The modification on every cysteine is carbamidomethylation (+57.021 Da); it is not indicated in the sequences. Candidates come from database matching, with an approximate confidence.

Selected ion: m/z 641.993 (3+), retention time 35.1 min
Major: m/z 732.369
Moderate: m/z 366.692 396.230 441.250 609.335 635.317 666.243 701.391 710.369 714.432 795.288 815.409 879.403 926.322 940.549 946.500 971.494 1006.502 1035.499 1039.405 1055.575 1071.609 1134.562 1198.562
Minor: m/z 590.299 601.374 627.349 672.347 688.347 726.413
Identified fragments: 635.317 (y5), 732.369 (y6), 366.692 (y6++), 879.403 (y7), 1035.499 (y9), 1198.562 (y10), 441.250 (b5), 627.349 (b7), 726.413 (b8), 946.500 (b10), 815.409 (y7-CH4SO), 971.494 (y9-CH4SO), 1134.562 (y10-CH4SO), 609.335 (b7-H2O)
Putative peptide: AGVNVSVVYGVM(+15.99)PPEAYR (fairly confident)
Formula: C86H134N22O26S
Calculated mass: 1922.9560 Da
Explained intensity: 57%
Bond coverage: 8 of 17
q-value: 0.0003
Precursor neutral mass: 1922.957 Da

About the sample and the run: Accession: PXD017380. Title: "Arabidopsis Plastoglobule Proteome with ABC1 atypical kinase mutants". The analysed material came from Arabidopsis thaliana. The study asks how loss of ABC1 atypical kinases changes the protein composition of chloroplast plastoglobules and thylakoids in Arabidopsis. Wild type and null mutants abc1k1, abc1k3 and abc1k6 were grown on soil, and plastoglobule and thylakoid proteins were separated on two gels (biological replicates). Each lane was cut into gel slices and analysed by label-free LC-MS/MS. The peptides result from digestion with trypsin. These spectra were measured on Q Exactive.